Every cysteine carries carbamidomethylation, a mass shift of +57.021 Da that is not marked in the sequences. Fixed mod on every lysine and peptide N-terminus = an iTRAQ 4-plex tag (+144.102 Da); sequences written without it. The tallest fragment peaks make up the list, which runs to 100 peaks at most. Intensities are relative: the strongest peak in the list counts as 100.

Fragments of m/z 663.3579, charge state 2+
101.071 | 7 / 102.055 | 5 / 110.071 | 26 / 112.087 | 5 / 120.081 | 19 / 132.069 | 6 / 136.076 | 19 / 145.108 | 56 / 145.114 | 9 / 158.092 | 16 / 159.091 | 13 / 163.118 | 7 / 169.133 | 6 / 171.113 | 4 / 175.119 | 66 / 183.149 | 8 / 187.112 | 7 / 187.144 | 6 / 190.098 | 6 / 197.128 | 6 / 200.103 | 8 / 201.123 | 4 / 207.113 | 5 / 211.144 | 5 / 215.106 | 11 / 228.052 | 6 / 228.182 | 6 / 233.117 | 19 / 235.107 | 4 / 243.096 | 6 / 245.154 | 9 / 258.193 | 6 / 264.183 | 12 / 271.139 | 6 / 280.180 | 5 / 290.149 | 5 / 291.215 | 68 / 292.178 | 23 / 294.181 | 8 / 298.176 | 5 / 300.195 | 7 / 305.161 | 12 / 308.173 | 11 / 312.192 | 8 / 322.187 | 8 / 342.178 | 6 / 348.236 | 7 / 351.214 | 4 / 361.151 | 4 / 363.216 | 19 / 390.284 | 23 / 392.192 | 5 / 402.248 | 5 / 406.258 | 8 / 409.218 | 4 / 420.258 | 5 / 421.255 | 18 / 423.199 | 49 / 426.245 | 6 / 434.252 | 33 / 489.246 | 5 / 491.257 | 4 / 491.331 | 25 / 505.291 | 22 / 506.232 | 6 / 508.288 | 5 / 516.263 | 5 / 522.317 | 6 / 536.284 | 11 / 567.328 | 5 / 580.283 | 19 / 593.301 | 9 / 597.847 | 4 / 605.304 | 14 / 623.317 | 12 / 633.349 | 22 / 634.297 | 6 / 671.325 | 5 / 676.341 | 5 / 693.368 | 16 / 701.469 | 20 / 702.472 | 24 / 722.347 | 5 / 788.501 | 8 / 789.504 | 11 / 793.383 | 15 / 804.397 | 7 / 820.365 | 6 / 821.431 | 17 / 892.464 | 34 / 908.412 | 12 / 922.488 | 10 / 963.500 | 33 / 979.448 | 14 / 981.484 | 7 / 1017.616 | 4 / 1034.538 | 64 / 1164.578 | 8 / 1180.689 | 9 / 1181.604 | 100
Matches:
  FAAAQIGNSFR, very strong, 99%
Modified residues: only the fixed ones | Calculated monoisotopic mass: 1324.7010 Da | Error: +0.2 ppm | Backbone bonds with an ion: 9 of 10 | Protein: Glycine--tRNA ligase (Gars1, Q9CZD3) | Location: 311-321 | Organism: Mus musculus | Observed mass: 1324.701 Da
Explained peaks:
ion	m/z
y1	175.12
y10	1034.54
cleaved tag	145.11
y8	892.46
y9	963.50
b3	434.25
b1	292.18
b5	633.35
b4	505.29
y5	580.28
b2	363.22
immonium F	120.08
y7	821.43
y1-NH3	158.09
y6	693.37
y2-NH3	305.16
a1	264.18
a3	406.26
y2	322.19
immonium Q	101.07
y7-NH3	804.40
internal-AAQ	271.14
internal-AAAQ	342.18
y4-NH3	506.23
y6-NH3	676.34
immonium R-NH3	112.09
y3-NH3	392.19
y3	409.22

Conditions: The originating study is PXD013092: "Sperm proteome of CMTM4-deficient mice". Material from Mus musculus was analysed. Sample conditions: material: sperm; itraq mix: Cmtm4 knockout and wild type. Protease used: trypsin. The instrument used was Q Exactive.